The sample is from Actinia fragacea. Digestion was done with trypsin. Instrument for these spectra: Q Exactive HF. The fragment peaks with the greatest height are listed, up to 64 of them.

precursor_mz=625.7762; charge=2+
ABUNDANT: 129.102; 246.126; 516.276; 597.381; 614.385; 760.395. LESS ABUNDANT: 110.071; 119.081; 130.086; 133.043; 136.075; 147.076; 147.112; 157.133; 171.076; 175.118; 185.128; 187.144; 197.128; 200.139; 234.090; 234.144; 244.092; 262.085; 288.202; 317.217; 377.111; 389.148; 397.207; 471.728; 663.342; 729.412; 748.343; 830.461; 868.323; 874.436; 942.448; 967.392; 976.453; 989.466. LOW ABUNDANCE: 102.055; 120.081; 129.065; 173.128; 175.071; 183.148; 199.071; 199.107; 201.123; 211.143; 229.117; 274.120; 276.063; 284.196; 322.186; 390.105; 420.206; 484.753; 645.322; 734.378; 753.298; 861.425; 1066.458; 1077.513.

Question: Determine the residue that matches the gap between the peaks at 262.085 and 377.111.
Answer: The residue mass of aspartate (D) is 115.027, which matches the gap of 115.026.

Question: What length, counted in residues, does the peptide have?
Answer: Its length is 12 residues.

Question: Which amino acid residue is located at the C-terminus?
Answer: K = lysine.

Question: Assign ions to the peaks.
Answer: y6 at 516.276, y1-H2O at 129.102, y8 at 760.395, y1 at 147.112, immonium C(cam) at 133.043, b2 at 262.085, y10 at 989.466, y1-NH3 at 130.086, y9 at 874.436, b3 at 377.111, a2 at 234.090, y7 at 663.342, immonium F at 120.081, internal C[+57.0215]DN at 390.105

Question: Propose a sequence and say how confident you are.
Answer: TC[+57.0215]DNPFPSAGGK [almost certain]

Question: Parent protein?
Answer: Uncharacterized protein LOC116293538 isoform X1 (LOC116293538, A0A6P8HKE0, Actinia tenebrosa), residues 1094 to 1105.

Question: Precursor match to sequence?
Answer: Since the calculated m/z is 625.7771, the error works out to -1.5 ppm.

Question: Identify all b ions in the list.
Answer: b2 and b3.